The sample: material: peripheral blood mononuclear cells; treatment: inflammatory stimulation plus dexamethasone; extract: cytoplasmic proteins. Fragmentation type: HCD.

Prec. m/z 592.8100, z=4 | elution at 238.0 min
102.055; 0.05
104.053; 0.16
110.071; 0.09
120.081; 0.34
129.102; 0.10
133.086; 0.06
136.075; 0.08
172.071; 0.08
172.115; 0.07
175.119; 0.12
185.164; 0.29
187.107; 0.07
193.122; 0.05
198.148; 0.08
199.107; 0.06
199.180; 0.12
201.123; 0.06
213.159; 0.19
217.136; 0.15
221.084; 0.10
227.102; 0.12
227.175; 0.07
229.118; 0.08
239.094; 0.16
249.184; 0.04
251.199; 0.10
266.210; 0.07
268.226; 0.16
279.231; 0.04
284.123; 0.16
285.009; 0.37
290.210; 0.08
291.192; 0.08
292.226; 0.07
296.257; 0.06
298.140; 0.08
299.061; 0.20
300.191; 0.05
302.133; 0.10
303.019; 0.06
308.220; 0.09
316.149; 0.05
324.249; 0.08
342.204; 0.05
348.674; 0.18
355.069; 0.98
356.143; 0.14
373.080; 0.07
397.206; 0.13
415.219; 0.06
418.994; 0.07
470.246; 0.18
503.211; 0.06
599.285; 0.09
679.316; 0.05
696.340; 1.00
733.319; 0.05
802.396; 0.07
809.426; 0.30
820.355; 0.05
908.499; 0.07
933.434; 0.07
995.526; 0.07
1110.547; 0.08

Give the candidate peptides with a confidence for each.
VLSPEEFMVLLDSVLPESAHR (confidence 99%)

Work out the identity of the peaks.
696.34 is y6 | 120.08 is imm F | 809.43 is y7 | 185.16 is a2 | 213.16 is b2 | 348.67 is y6 2+ | 470.25 is y4 | 284.12 is internal DSV-H2O | 104.05 is imm M | 356.14 is internal PEE | 175.12 is y1 | 302.13 is internal DSV | 110.07 is imm H | 599.29 is y5 | 1110.55 is y10 | 298.14 is internal LDS-H2O | 908.50 is y8 | 933.43 is b8 | 995.53 is y9 | 802.40 is b7 | 503.21 is internal PEEF | 415.22 is internal LDSV | 679.32 is y6-NH3 | 316.15 is internal LDS | 342.20 is internal LLD | 300.19 is b3 | 102.06 is imm E | 733.32 is internal PEEFMV

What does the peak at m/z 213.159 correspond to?
You are looking at b2 at m/z 213.159, which corresponds to the first 2 residues (VL), charge 1+.

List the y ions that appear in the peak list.
y1, y4, y5, y6, y7, y8, y9 and y10.